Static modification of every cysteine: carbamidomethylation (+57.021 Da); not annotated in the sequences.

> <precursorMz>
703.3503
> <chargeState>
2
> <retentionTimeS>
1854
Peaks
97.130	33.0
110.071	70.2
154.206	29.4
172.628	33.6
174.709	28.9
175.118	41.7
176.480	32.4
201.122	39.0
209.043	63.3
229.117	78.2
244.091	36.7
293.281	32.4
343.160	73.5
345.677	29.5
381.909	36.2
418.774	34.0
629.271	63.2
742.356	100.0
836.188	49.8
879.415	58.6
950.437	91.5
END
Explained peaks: y1 = 175.118, y5 = 629.271, y6 = 742.356, y7 = 879.415, y8 = 950.437, b2 = 229.117, b3 = 343.160, a2 = 201.122, int(EN) = 244.091, H immonium = 110.071
Shortlist:
1. VENIAHLMGHER - 99%
Formula: C59H96N20O18S | Calculated mass: 1404.6932 Da | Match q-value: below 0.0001 | Taxon: Nitrospira moscoviensis | Residues whose order the peaks leave open: V1-E2, M8-E11

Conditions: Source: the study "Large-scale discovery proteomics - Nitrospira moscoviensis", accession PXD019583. Source species: Nitrospira moscoviensis. The sample: run type: fraction series; strain: M-1; genome: NZ_CP011801.1; material: cells; medium: NOB mineral salts medium with nitrite; setting: membrane bioreactor, steady state; extract: soluble protein fraction, high pH reversed-phase fractionated; fraction: high pH fraction 8. The peptides result from digestion with trypsin. Which instrument? Q Exactive.